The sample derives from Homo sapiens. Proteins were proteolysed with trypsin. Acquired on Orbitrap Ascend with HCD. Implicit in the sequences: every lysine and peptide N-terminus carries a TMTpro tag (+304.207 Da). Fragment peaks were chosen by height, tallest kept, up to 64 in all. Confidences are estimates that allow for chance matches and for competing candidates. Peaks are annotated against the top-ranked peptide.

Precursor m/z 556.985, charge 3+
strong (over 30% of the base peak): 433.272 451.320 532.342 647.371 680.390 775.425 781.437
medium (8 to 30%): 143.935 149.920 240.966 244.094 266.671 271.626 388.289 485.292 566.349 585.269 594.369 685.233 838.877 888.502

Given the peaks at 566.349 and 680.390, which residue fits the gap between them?
Here the gap is 114.041, a match for asparagine (N) with its residue mass of 114.043.

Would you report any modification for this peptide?
None.

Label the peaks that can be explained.
- 451.320: y1
- 566.349: y2
- 680.390: y3
- 781.437: y4
- 433.272: b1
- 532.342: b2
- 647.371: b3
- 775.425: b4
- 888.502: b5
- 244.094: internal DQ

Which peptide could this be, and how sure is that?
- QVDQLTNDK (confidence 99%)

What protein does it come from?
Vimentin (VIM, P08670), residues 160 to 168.